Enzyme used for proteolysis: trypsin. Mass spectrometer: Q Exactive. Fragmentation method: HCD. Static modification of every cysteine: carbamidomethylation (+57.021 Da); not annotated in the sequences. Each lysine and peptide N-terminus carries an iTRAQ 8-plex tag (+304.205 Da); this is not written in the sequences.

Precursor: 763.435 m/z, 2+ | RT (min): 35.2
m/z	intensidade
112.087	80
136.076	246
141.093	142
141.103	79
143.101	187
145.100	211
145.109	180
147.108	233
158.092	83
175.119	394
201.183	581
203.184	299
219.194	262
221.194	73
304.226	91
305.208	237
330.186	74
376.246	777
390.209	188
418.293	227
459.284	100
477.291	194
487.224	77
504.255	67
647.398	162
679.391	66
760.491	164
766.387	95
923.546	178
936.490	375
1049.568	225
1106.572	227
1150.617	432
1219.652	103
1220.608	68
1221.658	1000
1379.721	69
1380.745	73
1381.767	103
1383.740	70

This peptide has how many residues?
The peptide is 12 residues long.

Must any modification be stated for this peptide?
The answer is no.

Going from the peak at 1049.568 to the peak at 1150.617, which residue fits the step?
They sit 101.049 apart, and that matches threonine (T) (residue mass 101.048).

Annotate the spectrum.
175.12,y1
390.21,y4
504.26,y5
766.39,y7
936.49,y9
1049.57,y10
1150.62,y11
376.25,b1
477.29,b2
647.40,b4
760.49,b5
923.55,b6
158.09,y1-NH3
487.22,y5-NH3
459.28,b2-H2O
112.09,R-NH3 immonium
136.08,Y immonium

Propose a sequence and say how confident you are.
#1 ATLGLYVNAGSR [0.99]

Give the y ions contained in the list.
y1, y4, y5, y7, y9, y10 and y11.

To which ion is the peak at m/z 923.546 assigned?
m/z 923.546 = b6; the first 6 residues (ATLGLY), charge 1+.

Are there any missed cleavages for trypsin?
Missed cleavages: none.